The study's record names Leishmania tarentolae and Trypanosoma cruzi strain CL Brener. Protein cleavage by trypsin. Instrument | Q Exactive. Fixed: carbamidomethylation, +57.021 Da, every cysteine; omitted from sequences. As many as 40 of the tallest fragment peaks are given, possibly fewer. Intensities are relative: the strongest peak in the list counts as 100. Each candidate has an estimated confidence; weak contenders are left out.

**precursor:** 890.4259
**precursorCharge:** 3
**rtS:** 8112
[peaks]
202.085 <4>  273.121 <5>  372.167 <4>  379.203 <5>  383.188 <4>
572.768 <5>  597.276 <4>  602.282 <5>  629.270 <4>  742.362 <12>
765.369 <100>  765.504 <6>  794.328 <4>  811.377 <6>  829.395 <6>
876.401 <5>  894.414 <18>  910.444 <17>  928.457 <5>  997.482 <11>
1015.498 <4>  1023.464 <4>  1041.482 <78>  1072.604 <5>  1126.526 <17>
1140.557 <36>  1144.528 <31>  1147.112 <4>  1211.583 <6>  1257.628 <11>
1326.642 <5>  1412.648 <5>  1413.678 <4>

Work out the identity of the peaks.
| m/z | ion |
|---|---|
| 379.203 | y3 |
| 597.276 | y5 |
| 765.369 | y7 |
| 383.188 | y7++ |
| 894.414 | y8 |
| 1041.482 | y9 |
| 1140.557 | y10 |
| 1211.583 | y11 |
| 1412.648 | y13 |
| 372.167 | b3 |
| 629.270 | b5 |
| 742.362 | b6 |
| 829.395 | b7 |
| 928.457 | b8 |
| 1015.498 | b9 |
| 1144.528 | b10 |
| 572.768 | b10++ |
| 1257.628 | b11 |
| 876.401 | y8-H2O |
| 1023.464 | y9-H2O |
| 811.377 | b7-H2O |
| 910.444 | b8-H2O |
| 997.482 | b9-H2O |
| 1126.526 | b10-H2O |
| 1326.642 | b12-H2O |
| 202.085 | internal SN |
| 273.121 | internal SNA |

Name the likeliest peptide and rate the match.
AYHEQLSVSEISNAVFEPASMMTK
Estimated confidence: secure, 99%
Next best: none

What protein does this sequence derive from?
Tubulin alpha chain (Q27352, Trypanosoma cruzi), residues 281 to 304 (not unique: other genes encoding it, 7).